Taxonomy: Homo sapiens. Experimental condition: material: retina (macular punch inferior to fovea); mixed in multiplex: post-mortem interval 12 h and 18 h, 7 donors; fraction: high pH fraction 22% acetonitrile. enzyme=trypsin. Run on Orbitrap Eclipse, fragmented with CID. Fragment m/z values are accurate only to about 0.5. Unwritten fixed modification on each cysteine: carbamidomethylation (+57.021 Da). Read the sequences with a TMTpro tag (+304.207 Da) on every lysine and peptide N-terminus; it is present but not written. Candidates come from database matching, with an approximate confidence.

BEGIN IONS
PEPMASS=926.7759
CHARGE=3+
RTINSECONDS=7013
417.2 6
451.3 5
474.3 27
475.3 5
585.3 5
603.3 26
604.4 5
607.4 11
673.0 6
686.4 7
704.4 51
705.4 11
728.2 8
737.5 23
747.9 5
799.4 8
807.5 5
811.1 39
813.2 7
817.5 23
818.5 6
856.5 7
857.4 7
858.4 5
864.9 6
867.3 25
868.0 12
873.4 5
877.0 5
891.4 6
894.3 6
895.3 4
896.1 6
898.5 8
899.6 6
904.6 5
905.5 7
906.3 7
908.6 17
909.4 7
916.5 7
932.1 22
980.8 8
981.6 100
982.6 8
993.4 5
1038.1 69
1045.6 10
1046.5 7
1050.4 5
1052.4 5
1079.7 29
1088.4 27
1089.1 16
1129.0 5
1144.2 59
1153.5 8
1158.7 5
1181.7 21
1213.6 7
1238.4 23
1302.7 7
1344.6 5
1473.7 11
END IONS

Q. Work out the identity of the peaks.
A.
y3 +LER	417.2
y4 +G	474.3
y5 +E	603.3
y6 +T	704.4
y7 +L	817.5
y8 +V	916.5
y9 +E	1045.6
y10 +L	1158.7
y14^2+	864.9
b5	807.5
b7 +EN	1050.4
b8 +Y	1213.6
b9 +M	1344.6
b10 +E	1473.7
b10^2+	737.5
b11^2+ +F	811.1
b12^2+ +L	867.3
b13^2+ +E	932.1
b14^2+ +V	981.6
b15^2+ +L	1038.1
b16^2+ +T	1088.4
b17^2+ +E	1153.5
b18^2+ +G	1181.7
b19^2+ +L	1238.4
b20^2+ +E	1302.7
y5-H2O	585.3
y6-H2O	686.4
y7-H2O	799.4
y8-H2O	898.5
b16-H2O^2+	1079.7
b17-H2O^2+	1144.2
a3	607.4
y4 13C	475.3
y5 13C	604.4
y6 13C	705.4
y7 13C	818.5
y9 13C	1046.5

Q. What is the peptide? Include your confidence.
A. NSEGDENYMEFLEVLTEGLER - 0.99

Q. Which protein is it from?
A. Solute carrier family 12 member 4 (SLC12A4, Q9UP95), residues 1049 to 1069.